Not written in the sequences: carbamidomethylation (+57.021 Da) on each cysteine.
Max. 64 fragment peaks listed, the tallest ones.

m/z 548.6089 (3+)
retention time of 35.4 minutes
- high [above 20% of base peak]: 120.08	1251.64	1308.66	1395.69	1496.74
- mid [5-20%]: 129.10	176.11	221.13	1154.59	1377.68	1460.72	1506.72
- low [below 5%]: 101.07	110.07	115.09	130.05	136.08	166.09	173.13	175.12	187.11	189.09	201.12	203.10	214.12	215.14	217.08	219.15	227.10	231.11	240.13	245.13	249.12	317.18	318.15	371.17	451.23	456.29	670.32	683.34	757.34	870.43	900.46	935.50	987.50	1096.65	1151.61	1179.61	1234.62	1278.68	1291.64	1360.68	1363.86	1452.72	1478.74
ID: FTSGPGARISSSSFSR
Match confidence: 0.99
Modifications: none; Chemical formula: C70H110N22O24; Monoisotopic mass: 1642.8063 Da; Precursor error: -0.9 ppm; Share of listed intensity explained: 74%; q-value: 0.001; Protein match: Keratin, type II cytoskeletal 8 (Krt8, P11679); Protein's organism: Mus musculus; Residues the ladder does not order: G6-R8, S11-S15
Explained peaks:
y14 1395.69
y15 1496.74
F immonium 120.08
y12 1251.64
y13 1308.66
y14-18 1377.68
a2 221.13
y11 1154.59
b2 249.12
y12-17 1234.62
internal IS-28 173.13
y15-18 1478.74
y1 175.12
y13-17 1291.64
b2-18 231.11
y8 870.43
internal IS 201.12
y6 670.32
b3-18 318.15
internal TS 189.09
y7 757.34
y2-17 245.13

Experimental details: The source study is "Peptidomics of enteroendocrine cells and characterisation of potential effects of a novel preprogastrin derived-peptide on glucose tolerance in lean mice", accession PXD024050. In terms of species, the sample is from Mus musculus. Was there a digestion step? No, the peptides were measured without protease treatment. Instrument used: Q Exactive.